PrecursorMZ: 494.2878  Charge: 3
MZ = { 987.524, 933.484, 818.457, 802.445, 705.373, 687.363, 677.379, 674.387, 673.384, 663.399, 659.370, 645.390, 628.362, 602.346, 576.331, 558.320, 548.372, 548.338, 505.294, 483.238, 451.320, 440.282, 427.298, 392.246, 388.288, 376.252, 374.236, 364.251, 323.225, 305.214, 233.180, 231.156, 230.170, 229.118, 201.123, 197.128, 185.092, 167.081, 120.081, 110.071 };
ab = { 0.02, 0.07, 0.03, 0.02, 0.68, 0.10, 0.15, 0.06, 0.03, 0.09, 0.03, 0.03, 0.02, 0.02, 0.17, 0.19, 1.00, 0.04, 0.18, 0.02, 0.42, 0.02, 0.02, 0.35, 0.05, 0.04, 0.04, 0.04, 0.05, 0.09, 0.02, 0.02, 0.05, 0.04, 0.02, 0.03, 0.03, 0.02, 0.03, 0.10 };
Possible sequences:
- (tmtpro)-SPSEIDPK(tmtpro), 99%
Molecular formula: C53[13C]14H111N11[15N]4O21 | Matched intensity: 81% | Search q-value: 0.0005 | Precursor neutral mass: 1479.842 Da
Matched peaks:
  167.081 int. PS-18
  185.092 int. PS
  201.123 int. ID-28
  229.118 int. ID
  305.214 cleaved tag
  364.251 a1
  392.246 b1
  451.320 y1
  548.338 a3
  548.372 y2
  558.320 b3-18
  576.331 b3
  645.390 y3-18
  663.399 y3
  677.379 a4
  687.363 b4-18
  705.373 b4
  818.457 b5
  933.484 b6

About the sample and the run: The sample originates from Rattus norvegicus. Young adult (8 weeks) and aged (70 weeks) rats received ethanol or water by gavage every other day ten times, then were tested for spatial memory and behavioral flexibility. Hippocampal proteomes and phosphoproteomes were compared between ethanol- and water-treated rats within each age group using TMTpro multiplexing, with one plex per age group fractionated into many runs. Proteolytic enzyme: trypsin. Instrument used: Q Exactive HF.